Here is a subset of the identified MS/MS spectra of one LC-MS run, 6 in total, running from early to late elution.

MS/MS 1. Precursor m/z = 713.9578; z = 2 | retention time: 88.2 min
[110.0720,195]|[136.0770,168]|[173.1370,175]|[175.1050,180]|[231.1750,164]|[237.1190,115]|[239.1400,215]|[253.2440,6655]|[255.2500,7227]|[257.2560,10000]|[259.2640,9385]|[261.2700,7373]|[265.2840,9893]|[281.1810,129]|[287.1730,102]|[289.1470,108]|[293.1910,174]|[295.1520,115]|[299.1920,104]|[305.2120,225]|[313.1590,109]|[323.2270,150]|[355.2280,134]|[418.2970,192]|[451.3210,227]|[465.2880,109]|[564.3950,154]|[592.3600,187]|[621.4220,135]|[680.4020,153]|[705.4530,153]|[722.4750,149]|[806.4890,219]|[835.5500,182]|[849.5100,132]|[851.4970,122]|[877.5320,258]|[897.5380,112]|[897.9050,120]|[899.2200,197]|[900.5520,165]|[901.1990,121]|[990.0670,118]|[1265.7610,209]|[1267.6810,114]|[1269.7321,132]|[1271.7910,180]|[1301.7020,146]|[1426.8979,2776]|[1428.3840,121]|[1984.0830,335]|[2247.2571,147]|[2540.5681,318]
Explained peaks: 877.5320 b6, 451.3210 y1, 305.2120 intact tag, 806.4890 b5, 592.3600 b3, 835.5500 y5, 705.4530 b4, 722.4750 y4, 621.4220 y3
Likeliest peptide: [TMTpro]-STVITAVK[TMTpro] (0.90)
Explained intensity: 3%

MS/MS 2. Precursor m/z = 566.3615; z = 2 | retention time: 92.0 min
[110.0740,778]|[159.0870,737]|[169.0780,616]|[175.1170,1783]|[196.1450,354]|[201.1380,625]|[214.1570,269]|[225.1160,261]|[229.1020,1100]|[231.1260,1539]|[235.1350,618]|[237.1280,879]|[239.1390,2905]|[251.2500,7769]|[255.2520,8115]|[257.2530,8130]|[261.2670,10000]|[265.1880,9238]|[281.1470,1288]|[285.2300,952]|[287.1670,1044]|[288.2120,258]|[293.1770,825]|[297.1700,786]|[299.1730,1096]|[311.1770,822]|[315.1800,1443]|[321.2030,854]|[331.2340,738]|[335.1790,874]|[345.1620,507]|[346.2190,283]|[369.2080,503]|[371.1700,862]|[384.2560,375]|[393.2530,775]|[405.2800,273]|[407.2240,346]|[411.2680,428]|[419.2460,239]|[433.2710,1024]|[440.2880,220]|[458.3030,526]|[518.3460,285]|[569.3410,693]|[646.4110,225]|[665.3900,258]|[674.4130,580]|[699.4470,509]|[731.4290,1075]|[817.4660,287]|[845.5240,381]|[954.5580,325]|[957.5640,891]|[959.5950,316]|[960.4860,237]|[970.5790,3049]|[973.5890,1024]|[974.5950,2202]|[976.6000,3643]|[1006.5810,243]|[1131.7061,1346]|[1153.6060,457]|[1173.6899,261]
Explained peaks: 175.1170 y1, 1131.7061 precursor, 731.4290 b4, 433.2710 b1, 569.3410 y5-NH3, 674.4130 b3, 458.3030 y4, 699.4470 y6, 384.2560 y3-NH3, 405.2800 a1, 646.4110 a3
Likeliest peptide: [TMTpro]-QLQGLLR (0.85); or other (0.15)
Explained intensity: 9%

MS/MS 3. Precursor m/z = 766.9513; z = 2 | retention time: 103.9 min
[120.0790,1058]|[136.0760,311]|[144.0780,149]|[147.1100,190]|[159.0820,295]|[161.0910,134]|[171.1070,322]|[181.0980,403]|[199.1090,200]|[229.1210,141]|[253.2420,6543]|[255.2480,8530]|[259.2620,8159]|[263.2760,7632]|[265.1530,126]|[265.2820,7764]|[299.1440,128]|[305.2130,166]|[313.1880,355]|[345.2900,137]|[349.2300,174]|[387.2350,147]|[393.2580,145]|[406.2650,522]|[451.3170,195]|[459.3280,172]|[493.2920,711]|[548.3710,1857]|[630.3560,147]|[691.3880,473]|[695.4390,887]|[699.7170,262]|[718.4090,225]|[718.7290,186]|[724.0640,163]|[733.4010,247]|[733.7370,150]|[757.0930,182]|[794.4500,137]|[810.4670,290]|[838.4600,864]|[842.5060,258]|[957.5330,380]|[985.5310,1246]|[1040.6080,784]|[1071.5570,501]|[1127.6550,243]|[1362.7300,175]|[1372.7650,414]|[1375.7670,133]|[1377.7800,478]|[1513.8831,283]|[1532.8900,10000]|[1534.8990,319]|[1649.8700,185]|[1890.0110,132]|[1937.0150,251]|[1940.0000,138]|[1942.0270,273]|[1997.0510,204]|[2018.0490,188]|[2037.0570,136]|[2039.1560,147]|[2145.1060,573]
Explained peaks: 1532.8900 precursor, 548.3710 y2, 985.5310 b6, 120.0790 immonium F, 695.4390 y3, 838.4600 b5, 1040.6080 y6, 493.2920 b2, 406.2650 b1, 691.3880 b4, 957.5330 a6, 810.4670 a5, 842.5060 y4, 451.3170 y1, 305.2130 intact tag
Likeliest peptide: [TMTpro]-TSPTFFPK[TMTpro] (0.90)
Explained intensity: 29%

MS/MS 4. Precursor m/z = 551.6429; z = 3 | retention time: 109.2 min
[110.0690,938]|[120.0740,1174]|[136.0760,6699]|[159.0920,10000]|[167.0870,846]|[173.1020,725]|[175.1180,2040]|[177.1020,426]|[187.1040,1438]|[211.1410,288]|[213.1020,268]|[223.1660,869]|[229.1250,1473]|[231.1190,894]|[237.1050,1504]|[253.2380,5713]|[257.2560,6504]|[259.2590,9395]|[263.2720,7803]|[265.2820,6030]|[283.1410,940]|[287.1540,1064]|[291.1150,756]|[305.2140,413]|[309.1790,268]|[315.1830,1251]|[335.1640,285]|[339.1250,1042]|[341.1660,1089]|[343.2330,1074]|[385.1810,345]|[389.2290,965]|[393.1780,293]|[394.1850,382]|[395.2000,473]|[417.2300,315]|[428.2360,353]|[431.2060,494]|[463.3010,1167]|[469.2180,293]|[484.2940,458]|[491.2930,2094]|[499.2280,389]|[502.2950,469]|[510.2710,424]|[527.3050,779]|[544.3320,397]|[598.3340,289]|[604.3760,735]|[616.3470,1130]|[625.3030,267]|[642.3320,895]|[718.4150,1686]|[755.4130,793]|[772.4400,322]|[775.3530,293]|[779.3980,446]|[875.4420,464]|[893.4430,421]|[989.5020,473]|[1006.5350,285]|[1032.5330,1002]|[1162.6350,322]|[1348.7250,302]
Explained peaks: 159.0920 immonium W, 136.0760 immonium Y, 491.2930 b1, 175.1180 y1, 718.4150 b3, 463.3010 a1, 1032.5330 y8-NH3, 642.3320 y5-NH3, 755.4130 y6-NH3, 527.3050 y4-NH3, 604.3760 b2, 305.2140 intact tag, 544.3320 y4, 428.2360 y3-NH3, 772.4400 y6, 1162.6350 y9
Likeliest peptide: [TMTpro]-WINYLDVNRR (0.99)
Explained intensity: 32%

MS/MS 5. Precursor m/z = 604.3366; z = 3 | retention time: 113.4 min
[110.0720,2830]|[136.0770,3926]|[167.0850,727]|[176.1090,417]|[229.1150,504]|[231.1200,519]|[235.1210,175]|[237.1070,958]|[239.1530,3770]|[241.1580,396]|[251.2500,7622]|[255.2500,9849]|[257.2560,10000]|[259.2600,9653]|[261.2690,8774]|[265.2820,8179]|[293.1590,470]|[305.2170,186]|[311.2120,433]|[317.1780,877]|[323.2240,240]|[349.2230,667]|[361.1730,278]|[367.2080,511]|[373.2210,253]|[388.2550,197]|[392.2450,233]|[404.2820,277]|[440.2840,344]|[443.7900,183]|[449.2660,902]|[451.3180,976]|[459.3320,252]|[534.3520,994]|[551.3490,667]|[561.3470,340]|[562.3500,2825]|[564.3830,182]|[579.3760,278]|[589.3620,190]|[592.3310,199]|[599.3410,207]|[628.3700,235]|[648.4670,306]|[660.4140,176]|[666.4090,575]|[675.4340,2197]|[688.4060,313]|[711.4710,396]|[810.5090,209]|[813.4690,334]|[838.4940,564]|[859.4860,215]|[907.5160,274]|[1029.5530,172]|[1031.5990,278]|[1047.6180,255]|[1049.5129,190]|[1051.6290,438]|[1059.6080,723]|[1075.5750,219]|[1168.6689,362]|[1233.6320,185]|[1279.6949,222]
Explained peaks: 136.0770 immonium Y, 562.3500 b3, 675.4340 b4, 534.3520 a3, 451.3180 y1, 449.2660 b2, 666.4090 y3, 838.4940 b5, 813.4690 y4, 579.3760 y2, 392.2450 b1
Likeliest peptide: [TMTpro]-SGIIYC[Carbamidomethyl]FSQK[TMTpro] (0.99)
Explained intensity: 15%

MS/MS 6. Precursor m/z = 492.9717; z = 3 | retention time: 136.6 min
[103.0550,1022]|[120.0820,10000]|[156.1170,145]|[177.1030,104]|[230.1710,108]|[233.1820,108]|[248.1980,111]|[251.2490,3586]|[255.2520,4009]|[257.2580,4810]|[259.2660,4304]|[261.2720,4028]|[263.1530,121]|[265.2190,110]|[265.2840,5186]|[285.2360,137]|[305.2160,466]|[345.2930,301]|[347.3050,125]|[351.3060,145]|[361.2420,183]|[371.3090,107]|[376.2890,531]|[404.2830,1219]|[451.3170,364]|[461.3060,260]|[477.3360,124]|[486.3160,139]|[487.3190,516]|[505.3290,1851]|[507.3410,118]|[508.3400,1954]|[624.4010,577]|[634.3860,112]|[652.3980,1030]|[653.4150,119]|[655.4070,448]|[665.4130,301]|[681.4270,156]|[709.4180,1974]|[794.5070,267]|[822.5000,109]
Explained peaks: 120.0820 immonium F, 709.4180 b4, 508.3400 y2, 505.3290 b2, 404.2830 b1, 652.3980 b3, 624.4010 a3, 376.2890 a1, 487.3190 b2-H2O, 305.2160 intact tag, 655.4070 y3, 451.3170 y1, 794.5070 a5, 681.4270 a4, 477.3360 a2, 634.3860 b3-H2O, 822.5000 b5
Likeliest peptide: [TMTpro]-VTFGLFGK[TMTpro] (0.99)
Explained intensity: 42%

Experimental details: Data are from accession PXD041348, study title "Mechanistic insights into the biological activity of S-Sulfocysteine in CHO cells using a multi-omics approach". organism=Cricetulus griseus. Sample details: run type: fraction series; strain: CHO-K1 GS; material: cells; extract: tryptic peptides, high pH reversed-phase fraction; fraction: fraction 4. Proteins were subjected to digestion with trypsin. Recorded on timsTOF Pro.